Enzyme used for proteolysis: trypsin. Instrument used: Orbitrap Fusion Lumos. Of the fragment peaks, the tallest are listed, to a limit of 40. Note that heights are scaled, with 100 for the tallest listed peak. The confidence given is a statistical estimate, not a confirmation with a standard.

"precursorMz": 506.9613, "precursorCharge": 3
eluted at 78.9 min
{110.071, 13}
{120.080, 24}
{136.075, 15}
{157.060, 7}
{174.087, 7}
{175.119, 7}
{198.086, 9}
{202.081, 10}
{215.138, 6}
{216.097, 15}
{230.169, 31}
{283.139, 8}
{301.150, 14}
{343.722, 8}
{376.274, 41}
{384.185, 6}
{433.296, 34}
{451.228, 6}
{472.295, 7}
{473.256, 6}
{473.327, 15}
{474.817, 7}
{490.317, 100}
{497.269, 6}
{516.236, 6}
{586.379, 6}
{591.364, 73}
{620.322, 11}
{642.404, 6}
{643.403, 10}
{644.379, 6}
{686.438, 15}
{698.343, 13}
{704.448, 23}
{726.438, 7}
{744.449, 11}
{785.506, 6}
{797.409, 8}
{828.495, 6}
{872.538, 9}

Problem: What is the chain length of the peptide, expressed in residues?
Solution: Residues: 13.

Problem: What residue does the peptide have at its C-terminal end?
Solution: K, that is, lysine.

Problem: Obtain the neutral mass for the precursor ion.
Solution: 1517.862 Da, found by subtracting 1.00728 from the m/z and multiplying the difference by 3.

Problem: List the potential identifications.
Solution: {"NSVSQISVLTGGK[TMT6plex]": "confident"}

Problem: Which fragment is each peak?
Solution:
- 490.32: y3
- 591.36: y4
- 376.27: y1
- 433.30: y2
- 230.17: intact tag
- 704.45: y5
- 686.44: y5-H2O
- 216.10: int. SQ
- 301.15: b3
- 698.34: b7-H2O
- 202.08: b2
- 872.54: y7-H2O
- 198.09: int. SQ-H2O
- 343.72: y5-H2O^2
- 283.14: b3-H2O
- 797.41: b8-H2O
- 174.09: a2
- 516.24: b5
- 215.14: int. LT
- 785.51: y6-H2O

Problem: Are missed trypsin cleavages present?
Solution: No site was missed.

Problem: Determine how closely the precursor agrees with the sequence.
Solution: The error is +0.3 ppm, given a calculated m/z of 506.9611.

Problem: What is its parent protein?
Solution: Actin-related protein 2/3 complex subunit (ARPC1B, A0ABI7WC40), residues 311 to 323.

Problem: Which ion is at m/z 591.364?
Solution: The peak at m/z 591.364 is the ion y4, which here means the last 4 residues (TGGK), charge 1+.